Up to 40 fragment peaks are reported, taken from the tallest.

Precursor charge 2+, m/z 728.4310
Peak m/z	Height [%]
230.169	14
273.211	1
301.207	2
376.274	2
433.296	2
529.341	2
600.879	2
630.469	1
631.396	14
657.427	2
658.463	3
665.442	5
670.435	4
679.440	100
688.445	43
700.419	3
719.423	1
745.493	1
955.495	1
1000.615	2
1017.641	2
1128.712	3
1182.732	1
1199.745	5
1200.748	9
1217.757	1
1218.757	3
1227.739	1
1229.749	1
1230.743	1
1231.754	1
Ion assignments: 376.27 -> y1 +K(tmt), 433.30 -> y2 +G, 631.40 -> y4 +PT, 301.21 -> b1 +(tmt)-A, 658.46 -> b2 +K(tmt), 700.42 -> y5-H3PO4, 529.34 -> y6-H3PO4 2+, 273.21 -> a1, 630.47 -> a2, 679.44 -> p-H3PO4 2+, 719.42 -> p-H2O 2+, 230.17 -> cleaved tag
Leading candidate: (tmt)-AK(tmt)S(ph)PTGK(tmt)
Probability: 0.95
Lower-ranked matches: n/a
Mods: a TMT 6/10/11-plex tag on the N-terminus, a TMT 6/10/11-plex tag on K2, phosphorylation on S3 and a TMT 6/10/11-plex tag on K7 | Theoretical neutral mass: 1454.8467 Da | Error: +0.5 ppm | Cleavages seen: 5 of 6 | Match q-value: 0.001 | Measured neutral mass: 1454.847 Da

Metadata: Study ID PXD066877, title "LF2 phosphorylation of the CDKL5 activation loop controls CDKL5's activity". organism=Chlamydomonas reinhardtii. Conditions of this sample: method: TMT 6-plex, Q Exactive Plus. enzyme=trypsin. Fragmentation by HCD.